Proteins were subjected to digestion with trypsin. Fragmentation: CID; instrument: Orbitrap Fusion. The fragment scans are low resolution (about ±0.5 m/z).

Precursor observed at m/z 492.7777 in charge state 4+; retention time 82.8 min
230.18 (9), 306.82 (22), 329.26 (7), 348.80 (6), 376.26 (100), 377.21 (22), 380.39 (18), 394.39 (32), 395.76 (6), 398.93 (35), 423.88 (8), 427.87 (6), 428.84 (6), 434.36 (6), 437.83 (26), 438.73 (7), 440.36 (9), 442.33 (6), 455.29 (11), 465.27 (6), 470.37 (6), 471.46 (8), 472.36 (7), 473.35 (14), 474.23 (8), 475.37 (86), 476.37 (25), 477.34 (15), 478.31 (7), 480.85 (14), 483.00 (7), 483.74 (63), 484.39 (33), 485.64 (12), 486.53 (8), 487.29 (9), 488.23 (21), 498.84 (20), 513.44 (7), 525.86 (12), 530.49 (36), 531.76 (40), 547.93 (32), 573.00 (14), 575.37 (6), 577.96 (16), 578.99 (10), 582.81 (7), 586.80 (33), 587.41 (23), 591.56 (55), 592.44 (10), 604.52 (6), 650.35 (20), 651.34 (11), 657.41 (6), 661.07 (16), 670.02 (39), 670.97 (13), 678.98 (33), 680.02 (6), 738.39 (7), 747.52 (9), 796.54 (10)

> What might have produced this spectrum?
(tmt)-FLC(cam)HSNALPSHVK(tmt) - 99%

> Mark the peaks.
{"y3++": 306.82, "y1+": 376.26, "b4++": 394.39, "y5++": 398.93, "b5++": 437.83, "y10+++": 440.36, "y6++": 455.29, "y2+": 475.37, "y2+ 13C": 476.37, "b11+++": 498.84, "b7++": 530.49, "b12+++ or y12+++": 531.76, "y8++": 547.93, "b8-H2O++": 577.96, "b8++": 586.80, "y9++": 591.56, "b3+": 650.35, "b3+ 13C": 651.34, "b10-H2O++": 670.02, "b10++": 678.98, "b11++": 747.52, "y5+ or y12++": 796.54}

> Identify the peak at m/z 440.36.
The ion y10+++ accounts for m/z 440.36: the last 10 residues (HSNALPSHVK), charge 3+.

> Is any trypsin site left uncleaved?
None.

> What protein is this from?
NEDD4-like E3 ubiquitin-protein ligase WWP2 (WWP2, O00308), residues 504 to 516.

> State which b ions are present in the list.
b3, b4, b5, b7, b8, b10 and b11.